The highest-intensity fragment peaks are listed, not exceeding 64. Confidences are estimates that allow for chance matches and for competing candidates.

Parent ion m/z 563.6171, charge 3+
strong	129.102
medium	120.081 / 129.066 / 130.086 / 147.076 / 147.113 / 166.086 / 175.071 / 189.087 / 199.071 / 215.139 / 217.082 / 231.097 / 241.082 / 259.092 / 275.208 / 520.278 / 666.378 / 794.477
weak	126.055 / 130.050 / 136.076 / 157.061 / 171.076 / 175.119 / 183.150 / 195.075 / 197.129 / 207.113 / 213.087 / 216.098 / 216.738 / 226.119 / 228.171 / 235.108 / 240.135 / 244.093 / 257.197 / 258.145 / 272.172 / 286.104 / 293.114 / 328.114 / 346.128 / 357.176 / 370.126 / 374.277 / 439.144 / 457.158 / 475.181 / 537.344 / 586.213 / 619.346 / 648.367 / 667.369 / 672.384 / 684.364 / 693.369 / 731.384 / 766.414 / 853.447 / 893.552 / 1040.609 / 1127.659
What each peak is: immonium F = 120.081, y_1-H2O+ = 129.102, y_1-NH3+ = 130.086, immonium Y = 136.076, a_2+ = 147.076, y_1+ = 147.113, b_2-H2O+ = 157.061, b_2+ = 175.071, y_2-H2O+ = 257.197, y_2+ = 275.208, b_3-H2O+ = 286.104, y_3+ = 374.277, internal-VKEY = 520.278, y_4+ = 537.344, y_5-H2O+ = 648.367, y_5+ = 666.378, y_11-H2O++ = 684.364, y_11++ = 693.369, y_6+ = 794.477, y_7+ = 893.552, y_8+ = 1040.609, y_9+ = 1127.659
Putative IDs: {"SSEEESFVKEYVKK": "near certain, 99%"}
Molecular formula: C75H117N17O27 | Bonds covered: 11 of 13

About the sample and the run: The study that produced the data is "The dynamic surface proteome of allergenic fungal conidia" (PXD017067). Experimental condition: organism: Alternaria alternata; material: resting conidia. The peptides come from proteins digested with trypsin. Source instrument: Q Exactive.